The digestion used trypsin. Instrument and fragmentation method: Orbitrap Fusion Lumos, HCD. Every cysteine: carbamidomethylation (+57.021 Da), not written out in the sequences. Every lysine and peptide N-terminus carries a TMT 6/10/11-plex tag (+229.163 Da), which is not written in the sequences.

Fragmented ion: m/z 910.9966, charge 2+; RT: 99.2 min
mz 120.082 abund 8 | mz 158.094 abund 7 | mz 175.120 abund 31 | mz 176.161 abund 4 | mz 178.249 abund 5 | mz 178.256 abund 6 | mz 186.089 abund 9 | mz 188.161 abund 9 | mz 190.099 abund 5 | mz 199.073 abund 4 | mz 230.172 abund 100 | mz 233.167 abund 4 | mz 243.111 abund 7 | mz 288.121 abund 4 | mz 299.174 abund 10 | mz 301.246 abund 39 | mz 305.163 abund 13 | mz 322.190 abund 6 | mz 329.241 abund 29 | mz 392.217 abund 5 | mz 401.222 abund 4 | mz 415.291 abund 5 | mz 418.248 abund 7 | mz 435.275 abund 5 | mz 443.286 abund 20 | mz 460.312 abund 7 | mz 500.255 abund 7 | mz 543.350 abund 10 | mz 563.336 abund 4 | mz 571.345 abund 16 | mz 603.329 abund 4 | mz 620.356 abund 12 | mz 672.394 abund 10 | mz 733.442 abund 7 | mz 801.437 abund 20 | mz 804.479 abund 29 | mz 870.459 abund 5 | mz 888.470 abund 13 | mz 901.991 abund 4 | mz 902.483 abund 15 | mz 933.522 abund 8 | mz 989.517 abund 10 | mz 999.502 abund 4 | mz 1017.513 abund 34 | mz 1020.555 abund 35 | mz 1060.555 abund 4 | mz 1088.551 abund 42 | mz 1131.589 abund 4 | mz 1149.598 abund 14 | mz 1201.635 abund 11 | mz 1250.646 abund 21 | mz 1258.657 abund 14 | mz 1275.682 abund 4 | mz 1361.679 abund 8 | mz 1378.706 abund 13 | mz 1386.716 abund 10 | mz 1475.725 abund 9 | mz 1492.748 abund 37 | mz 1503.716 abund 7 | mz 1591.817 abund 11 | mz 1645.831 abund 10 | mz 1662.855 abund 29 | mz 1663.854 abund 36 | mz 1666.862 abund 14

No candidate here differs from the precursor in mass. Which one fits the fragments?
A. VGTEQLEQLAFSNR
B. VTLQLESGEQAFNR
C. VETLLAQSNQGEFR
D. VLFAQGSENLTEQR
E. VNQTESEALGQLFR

E; VNQTESEALGQLFR. Matched b and y ions: 3 for A, 3 for B, 4 for C, 3 for D and 24 for E.

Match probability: 99%
Ion assignments: 120.08: Imm-F | 158.09: y1-NH3 | 175.12: y1 | 186.09: int(GQ) | 230.17: whole tag | 243.11: int(NQ) | 288.12: int(SEA) | 299.17: int(LGQ) | 301.25: a1 | 305.16: y2-NH3 | 322.19: y2 | 329.24: b1 | 415.29: a2 | 418.25: y3-NH3 | 435.28: y3 | 443.29: b2 | 543.35: a3 | 563.34: y4 | 571.35: b3 | 603.33: y5-NH3 | 620.36: y5 | 672.39: b4 | 733.44: y6 | 801.44: b5 | 804.48: y7 | 870.46: b6-H2O | 888.47: b6 | 901.99: precursor-H2O²⁺ | 902.48: precursor-NH3²⁺ | 933.52: y8 | 989.52: a7 | 999.50: b7-H2O | 1017.51: b7 | 1020.56: y9 | 1060.56: a8 | 1088.55: b8 | 1131.59: y10-H2O | 1149.60: y10 | 1201.64: b9 | 1250.65: y11 | 1258.66: b10 | 1361.68: y12-NH3 | 1378.71: y12 | 1386.72: b11 | 1475.73: y13-NH3 | 1492.75: y13